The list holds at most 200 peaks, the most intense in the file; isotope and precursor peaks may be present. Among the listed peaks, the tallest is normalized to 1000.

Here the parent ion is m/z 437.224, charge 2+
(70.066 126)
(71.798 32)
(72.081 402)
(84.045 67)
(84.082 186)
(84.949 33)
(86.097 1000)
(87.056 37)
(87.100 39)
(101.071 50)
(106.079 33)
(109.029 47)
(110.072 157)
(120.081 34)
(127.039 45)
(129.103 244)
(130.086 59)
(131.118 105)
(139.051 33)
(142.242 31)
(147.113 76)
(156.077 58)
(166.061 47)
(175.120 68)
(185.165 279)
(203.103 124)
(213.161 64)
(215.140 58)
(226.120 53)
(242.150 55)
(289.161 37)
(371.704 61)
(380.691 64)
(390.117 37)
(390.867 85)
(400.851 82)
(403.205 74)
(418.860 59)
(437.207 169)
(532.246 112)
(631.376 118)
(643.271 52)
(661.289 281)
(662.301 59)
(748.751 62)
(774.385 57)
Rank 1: VLEENNR - almost certain
Molecular formula: C35H60N12O14
Calculated mass: 872.4352 Da
Neutral mass: 872.433 Da
Peaks accounted for:
72.081: V immonium
84.045: E-H2O immonium
86.097: L/I immonium
87.056: N immonium
87.100: L/I immonium 13C
175.120: y1
185.165: a2
213.161: b2
289.161: y2
403.205: y3
532.246: y4
643.271: y5-H2O
661.289: y5
774.385: y6

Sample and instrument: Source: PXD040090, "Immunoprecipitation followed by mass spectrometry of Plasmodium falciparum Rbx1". Taxon: Plasmodium falciparum 3D7. Interaction partners of the Plasmodium falciparum RING-box protein Rbx1 were identified by Myc-Trap immunoprecipitation from parasites episomally expressing myc-tagged PfRbx1. Wild type D10 parasites processed the same way served as the control, with three experiments each. Parasite lysates (NP-40) immunoprecipitated with Myc-Trap beads; eluates stacked on SDS-PAGE, in-gel trypsin digestion; LC-MS/MS on Q Exactive HF with HCD fragmentation. The sample: treatment: Myc-Trap immunoprecipitation; extract: anti-Myc immunoprecipitate eluate. enzyme=trypsin. The fragmentation method was HCD, and the measurements were made on Q Exactive HF.